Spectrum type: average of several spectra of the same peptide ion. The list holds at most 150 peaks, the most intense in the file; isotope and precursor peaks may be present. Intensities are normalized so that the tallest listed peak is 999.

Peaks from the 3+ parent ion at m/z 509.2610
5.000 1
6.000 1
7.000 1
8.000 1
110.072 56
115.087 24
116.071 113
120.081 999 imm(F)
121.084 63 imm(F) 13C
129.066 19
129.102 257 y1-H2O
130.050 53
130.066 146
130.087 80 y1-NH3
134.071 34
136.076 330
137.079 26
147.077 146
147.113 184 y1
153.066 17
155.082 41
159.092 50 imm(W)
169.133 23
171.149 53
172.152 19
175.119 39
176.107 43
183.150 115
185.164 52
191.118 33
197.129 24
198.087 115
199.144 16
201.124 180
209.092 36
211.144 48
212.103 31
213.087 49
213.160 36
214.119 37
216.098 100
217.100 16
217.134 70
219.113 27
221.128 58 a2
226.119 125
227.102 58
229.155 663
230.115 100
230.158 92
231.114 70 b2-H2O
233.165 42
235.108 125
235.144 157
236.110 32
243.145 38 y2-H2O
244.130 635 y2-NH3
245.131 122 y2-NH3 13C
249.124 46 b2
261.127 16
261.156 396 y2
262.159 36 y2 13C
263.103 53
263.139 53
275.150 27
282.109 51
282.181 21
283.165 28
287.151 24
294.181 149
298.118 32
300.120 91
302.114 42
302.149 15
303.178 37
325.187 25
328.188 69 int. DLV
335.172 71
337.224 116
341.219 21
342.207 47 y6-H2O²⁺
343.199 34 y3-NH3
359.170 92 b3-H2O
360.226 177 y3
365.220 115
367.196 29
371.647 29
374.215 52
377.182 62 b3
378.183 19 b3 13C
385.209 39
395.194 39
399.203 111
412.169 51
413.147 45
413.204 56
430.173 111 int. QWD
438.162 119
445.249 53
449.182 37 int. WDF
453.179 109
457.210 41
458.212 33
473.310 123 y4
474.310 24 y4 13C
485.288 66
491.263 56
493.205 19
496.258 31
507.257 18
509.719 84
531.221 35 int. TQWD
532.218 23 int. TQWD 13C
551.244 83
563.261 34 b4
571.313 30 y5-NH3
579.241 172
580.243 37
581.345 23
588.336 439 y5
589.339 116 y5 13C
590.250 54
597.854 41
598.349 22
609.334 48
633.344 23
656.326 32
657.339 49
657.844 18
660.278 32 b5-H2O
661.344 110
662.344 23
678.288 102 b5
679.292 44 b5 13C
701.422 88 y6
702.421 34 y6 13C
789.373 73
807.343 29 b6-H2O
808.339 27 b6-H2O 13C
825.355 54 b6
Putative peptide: FTQWDFIDLVNK 99%
Cleavages seen: 10 of 11; From protein: Ribosomal RNA dihydrouridine synthase (rdsA, P37631); Residues: 77-88; Protein's organism: Escherichia coli

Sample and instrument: The sample analysed here came from Escherichia coli. Fragmentation type: HCD.